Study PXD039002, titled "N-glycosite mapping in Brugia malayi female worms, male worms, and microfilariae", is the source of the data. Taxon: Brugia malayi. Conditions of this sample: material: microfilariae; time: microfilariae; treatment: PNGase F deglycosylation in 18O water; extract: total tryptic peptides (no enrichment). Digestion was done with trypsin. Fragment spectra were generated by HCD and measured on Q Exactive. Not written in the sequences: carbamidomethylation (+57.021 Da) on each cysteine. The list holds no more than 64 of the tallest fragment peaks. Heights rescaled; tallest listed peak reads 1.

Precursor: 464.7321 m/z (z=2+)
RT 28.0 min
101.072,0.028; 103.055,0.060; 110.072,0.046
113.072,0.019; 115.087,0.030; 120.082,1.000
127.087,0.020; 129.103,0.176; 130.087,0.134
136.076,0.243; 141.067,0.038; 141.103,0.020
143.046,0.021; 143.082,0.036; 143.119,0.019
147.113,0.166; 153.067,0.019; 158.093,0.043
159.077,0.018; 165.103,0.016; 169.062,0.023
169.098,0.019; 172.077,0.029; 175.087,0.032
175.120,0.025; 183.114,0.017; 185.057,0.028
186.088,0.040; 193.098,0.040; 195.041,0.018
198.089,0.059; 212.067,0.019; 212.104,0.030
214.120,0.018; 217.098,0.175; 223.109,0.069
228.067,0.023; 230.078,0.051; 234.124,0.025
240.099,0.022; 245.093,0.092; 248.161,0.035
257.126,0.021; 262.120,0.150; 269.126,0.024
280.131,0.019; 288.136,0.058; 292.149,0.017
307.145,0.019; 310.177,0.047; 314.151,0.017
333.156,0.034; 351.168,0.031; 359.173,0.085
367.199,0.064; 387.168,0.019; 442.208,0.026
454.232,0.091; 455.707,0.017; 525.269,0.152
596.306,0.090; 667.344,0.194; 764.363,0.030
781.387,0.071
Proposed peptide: FNAAASGYK
Chance of being right: 99%
Chemical formula: C42H61N11O13
Precursor error: +5.0 ppm
Bonds covered: 8 of 8
Observed mass: 927.450 Da
Peak annotations: int(AA-CO) 115.087; Imm-F 120.082; y1-H2O 129.103; y1-NH3 130.087; Imm-Y 136.076; int(AS-H2O) 141.067; int(AA) 143.082; y1 147.113; int(NA-CO) 158.093; int(AS) 159.077; int(NA) 186.088; int(AAA) 214.120; a2 234.124; b2-NH3 245.093; int(NAA) 257.126; b2 262.120; y2 310.177; b3 333.156; y3 367.199; b4-NH3 387.168; y4 454.232; y5 525.269; y6 596.306; y7 667.344; y8-NH3 764.363; y8 781.387